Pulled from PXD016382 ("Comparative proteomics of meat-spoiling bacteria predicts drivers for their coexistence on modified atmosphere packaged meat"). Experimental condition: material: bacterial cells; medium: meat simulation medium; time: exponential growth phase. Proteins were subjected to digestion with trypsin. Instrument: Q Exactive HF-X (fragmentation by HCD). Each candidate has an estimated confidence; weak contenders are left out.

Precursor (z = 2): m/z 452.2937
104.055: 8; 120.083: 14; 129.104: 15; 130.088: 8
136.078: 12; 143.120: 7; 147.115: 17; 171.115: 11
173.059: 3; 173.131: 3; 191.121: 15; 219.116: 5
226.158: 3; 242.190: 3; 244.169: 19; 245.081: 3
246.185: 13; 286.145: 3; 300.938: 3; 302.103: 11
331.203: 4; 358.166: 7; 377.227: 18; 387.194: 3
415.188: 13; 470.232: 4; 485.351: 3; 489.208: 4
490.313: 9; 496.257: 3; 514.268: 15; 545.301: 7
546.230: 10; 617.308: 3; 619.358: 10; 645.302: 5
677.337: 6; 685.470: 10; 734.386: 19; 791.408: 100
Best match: AFSILKPK
Confidence: good
Other possibilities: FASILKPK (speculative)
Elemental formula: C44H74N10O10 | Theoretical neutral mass: 902.5589 Da | Precursor mass error: +15.4 ppm | Share of listed intensity explained: 26% | Bond coverage: 4 of 7 | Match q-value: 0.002 | Neutral mass: 902.573 Da
Explained peaks under the best match: {"120.083": "immonium F", "129.104": "y(1)-H2O+", "130.088": "y(1)-NH3+", "147.115": "y(1)+", "191.121": "a(2)+", "219.116": "b(2)+", "226.158": "y(2)-H2O+", "244.169": "y(2)+", "485.351": "y(4)+", "685.470": "y(6)+"}